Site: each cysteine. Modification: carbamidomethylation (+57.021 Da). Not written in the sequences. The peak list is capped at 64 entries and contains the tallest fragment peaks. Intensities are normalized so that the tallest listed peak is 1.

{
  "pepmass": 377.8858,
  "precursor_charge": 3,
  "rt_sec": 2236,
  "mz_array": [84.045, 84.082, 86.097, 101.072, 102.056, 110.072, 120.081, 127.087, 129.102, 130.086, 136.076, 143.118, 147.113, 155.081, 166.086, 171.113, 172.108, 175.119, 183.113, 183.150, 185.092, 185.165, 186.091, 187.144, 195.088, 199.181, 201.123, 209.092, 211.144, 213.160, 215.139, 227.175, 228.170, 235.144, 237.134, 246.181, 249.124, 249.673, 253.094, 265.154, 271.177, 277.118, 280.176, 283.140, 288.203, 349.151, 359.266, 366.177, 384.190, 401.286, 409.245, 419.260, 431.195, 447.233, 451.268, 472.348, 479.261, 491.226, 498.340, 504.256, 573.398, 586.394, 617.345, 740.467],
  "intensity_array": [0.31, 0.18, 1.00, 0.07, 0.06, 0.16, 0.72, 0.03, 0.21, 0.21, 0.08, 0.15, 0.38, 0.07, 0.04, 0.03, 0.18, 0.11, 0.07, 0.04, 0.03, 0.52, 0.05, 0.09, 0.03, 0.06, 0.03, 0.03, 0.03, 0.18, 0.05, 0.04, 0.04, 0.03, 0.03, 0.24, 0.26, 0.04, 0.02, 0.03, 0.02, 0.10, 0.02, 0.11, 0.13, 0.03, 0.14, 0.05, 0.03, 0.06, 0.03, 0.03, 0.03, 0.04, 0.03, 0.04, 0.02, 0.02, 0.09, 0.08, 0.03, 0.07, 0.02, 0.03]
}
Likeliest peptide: FEPGQTLIVK
Probability: 99%
Chemical formula: C53H86N12O15 | Theoretical neutral mass: 1130.6336 Da | Bonds covered: 7 of 9 | Residues the ladder does not order: F1-E2, P3-G4
Peaks accounted for: 147.113 is y1, 246.181 is y2, 359.266 is y3, 472.348 is y4, 573.398 is y5, 277.118 is b2, 431.195 is b4, 129.102 is y1-H2O, 130.086 is y1-NH3, 228.170 is y2-H2O, 740.467 is y7-H2O, 419.260 is y8-H2O++, 249.124 is a2, 127.087 is internal PG-CO, 155.081 is internal PG, 185.165 is internal IV-CO, 187.144 is internal TL-CO, 199.181 is internal LI-CO, 213.160 is internal IV, 215.139 is internal TL, 227.175 is internal LI, 283.140 is internal PGQ, 384.190 is internal PGQT, 84.045 is E-H2O immonium, 84.082 is K-NH3 immonium, 86.097 is L/I immonium, 101.072 is Q immonium, 102.056 is E immonium, 120.081 is F immonium

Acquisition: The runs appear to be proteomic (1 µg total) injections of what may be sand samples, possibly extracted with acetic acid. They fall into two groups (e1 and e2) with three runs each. Digested with trypsin. The fragmentation method was HCD.